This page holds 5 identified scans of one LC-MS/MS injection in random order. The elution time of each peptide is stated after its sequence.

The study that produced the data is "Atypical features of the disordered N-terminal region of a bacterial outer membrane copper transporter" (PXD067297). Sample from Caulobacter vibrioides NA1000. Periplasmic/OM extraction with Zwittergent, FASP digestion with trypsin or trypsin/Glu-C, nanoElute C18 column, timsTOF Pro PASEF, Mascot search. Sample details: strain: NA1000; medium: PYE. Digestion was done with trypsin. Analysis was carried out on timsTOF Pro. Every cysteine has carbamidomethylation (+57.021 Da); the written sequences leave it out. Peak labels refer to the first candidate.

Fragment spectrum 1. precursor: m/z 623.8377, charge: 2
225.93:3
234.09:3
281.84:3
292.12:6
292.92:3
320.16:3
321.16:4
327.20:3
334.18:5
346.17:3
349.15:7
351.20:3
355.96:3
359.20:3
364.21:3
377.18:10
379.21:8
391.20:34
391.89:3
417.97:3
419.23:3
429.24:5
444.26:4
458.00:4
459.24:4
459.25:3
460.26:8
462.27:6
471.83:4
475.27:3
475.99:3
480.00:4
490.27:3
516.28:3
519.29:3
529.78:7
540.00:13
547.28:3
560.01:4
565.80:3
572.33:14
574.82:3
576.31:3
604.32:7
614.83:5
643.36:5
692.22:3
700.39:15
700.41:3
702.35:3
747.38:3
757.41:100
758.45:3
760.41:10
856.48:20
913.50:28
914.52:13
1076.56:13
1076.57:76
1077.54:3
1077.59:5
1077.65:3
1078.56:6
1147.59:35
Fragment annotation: y3+ at 459.25; y4+ at 572.33; y5+ at 643.36; y6+ at 700.39; y7+ at 757.41; y7++ at 379.21; y8+ at 856.48; y9+ at 913.50; y10+ at 1076.56; y11+ at 1147.59; b3+ at 334.18; b4+ at 391.20; b5+ at 490.27; b6+ at 547.28; b7+ at 604.32; y11-NH3++ at 565.80; a5+ at 462.27; precursor-H2O++ at 614.83; internal YGVG at 377.18
ID: VAYGVGGALFHR
Confidence: almost certain, 99%
RT: 29.7 min

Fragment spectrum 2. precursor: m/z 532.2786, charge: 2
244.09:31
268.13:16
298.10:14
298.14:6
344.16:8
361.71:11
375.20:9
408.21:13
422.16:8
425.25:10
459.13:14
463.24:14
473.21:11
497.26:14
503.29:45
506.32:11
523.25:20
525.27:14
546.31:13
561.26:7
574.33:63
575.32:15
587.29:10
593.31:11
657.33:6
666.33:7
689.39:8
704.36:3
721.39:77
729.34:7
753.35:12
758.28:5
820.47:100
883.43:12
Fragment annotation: y4+ at 503.29; y5+ at 574.33; y6+ at 721.39; y7+ at 820.47; b2+ at 244.09; b5+ at 561.26; y6-NH3+ at 704.36; b4-NH3+ at 473.21
ID: DQVFANLTR
Confidence: almost certain, 99%
RT: 29.8 min

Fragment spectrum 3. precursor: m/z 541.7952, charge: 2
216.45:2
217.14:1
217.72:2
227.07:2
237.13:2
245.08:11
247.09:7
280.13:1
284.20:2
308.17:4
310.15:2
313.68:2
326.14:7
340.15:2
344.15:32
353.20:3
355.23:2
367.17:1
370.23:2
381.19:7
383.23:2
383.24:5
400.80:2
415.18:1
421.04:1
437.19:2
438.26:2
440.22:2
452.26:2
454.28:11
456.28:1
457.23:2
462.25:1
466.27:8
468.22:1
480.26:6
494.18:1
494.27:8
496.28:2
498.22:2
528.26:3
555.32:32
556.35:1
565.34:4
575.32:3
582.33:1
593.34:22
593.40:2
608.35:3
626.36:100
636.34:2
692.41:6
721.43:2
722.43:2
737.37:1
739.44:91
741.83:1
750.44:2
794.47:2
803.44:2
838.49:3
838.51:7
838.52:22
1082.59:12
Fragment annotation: y3+ at 383.24; y4+ at 454.28; y5+ at 555.32; y6+ at 626.36; y6++ at 313.68; y7+ at 739.44; y7++ at 370.23; y8+ at 838.51; b2+ at 245.08; b3+ at 344.15; b4+ at 457.23; b5+ at 528.26; y6-H2O+ at 608.35; y7-H2O+ at 721.43; b2-H2O+ at 227.07; b3-H2O+ at 326.14; precursor+ at 1082.59; internal HV at 237.13; internal VIA at 284.20; internal AHV at 308.17; internal TAH at 310.15; internal ATAH at 381.19
ID: DEVIATAHVK
Confidence: almost certain, 99%
RT: 15.8 min

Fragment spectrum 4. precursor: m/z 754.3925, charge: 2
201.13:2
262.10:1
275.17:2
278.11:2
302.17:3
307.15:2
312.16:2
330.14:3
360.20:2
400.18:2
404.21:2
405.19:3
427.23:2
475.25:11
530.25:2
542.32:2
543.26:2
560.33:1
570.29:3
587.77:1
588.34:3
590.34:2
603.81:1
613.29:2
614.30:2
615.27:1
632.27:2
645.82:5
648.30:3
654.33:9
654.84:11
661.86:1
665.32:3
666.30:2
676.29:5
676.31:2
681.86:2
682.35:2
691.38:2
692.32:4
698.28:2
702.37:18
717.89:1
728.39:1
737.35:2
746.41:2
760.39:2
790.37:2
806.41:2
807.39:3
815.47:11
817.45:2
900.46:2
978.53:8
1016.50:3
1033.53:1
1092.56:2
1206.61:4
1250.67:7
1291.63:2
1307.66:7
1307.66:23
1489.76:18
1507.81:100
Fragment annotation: y2+ at 275.17; y3+ at 404.21; y4+ at 475.25; y5+ at 588.34; y6+ at 702.37; y7+ at 815.47; y8+ at 978.53; y9+ at 1092.56; y10+ at 1206.61; y10++ at 603.81; y11+ at 1307.66; y11++ at 654.33; b3+ at 302.17; b5+ at 530.25; b7+ at 806.41; b9+ at 1033.53; y11-NH3++ at 645.82; b6-NH3+ at 676.29; b9-NH3+ at 1016.50; y11++ iso1 at 654.84
ID: TVTNNYINIAEQK
Confidence: almost certain, 99%
RT: 27.5 min

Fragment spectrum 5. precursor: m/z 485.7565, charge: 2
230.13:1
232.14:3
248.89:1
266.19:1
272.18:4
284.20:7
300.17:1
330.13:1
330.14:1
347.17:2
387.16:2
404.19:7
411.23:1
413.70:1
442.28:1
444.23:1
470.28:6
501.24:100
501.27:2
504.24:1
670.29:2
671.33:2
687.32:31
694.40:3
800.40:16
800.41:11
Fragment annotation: y2+ at 232.14; y3+ at 347.17; y4+ at 404.19; y5+ at 501.24; y6+ at 687.32; y7+ at 800.40; b3+ at 284.20; b4+ at 470.28; y3-NH3+ at 330.14; y4-NH3+ at 387.16; y6-NH3+ at 670.29; b3-H2O+ at 266.19; a4+ at 442.28; internal LW at 300.17
ID: AVLWPGDGR
Confidence: almost certain, 99%
RT: 29.1 min